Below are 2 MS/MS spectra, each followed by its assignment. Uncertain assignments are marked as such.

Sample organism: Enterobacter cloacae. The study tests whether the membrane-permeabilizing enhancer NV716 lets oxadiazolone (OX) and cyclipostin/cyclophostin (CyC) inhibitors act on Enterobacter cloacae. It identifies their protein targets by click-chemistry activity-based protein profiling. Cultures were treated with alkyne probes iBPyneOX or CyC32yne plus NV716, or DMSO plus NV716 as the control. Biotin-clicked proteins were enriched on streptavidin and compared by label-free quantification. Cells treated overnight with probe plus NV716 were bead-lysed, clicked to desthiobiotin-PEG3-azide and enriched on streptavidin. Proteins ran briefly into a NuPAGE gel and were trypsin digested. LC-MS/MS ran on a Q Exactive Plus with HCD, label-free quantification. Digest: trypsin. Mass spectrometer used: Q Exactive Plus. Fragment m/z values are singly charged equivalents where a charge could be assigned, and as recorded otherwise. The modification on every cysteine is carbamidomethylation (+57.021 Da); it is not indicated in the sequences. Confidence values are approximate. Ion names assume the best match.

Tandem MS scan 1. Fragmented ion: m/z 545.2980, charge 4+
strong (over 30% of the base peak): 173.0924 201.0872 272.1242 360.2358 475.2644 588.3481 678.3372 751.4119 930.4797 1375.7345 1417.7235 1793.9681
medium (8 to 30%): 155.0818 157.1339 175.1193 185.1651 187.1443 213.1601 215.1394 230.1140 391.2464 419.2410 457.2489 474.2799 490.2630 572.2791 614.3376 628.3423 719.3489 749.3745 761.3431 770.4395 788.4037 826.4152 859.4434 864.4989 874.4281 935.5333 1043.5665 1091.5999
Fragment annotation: y1 +R at 175.1193, y3 +GK at 360.2358, y4 +D at 475.2644, y5 +L at 588.3481, y6 +Y at 751.4119, y7 +I at 864.4989, y8 +A at 935.5333, y13 at 1375.7345, y17 at 1793.9681, b2 +AE at 201.0872, b3 +A at 272.1242, y4-H2O at 457.2489, a2 at 173.0924, int. PG at 155.0818, int. SAA at 230.1140, int. PALH at 419.2410
Proposed sequence: AEAIPALHPGQSAAIYLDGKR, probability 0.99
Error: +1.6 ppm | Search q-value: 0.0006 | Species: Enterobacter cloacae

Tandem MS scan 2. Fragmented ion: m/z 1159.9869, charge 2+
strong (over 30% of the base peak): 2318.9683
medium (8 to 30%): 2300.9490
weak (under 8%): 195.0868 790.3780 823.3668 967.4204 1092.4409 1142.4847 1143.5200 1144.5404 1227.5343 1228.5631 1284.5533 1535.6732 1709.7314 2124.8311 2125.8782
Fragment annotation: y8 at 823.3668, y10 +GS at 967.4204, y12 +PY at 1227.5343, y13 +G at 1284.5533, b2 +HG at 195.0868, p at 2318.9683
Proposed sequence: HGSGSGQSSSYGPYGSGSGWSSSR, probability 0.60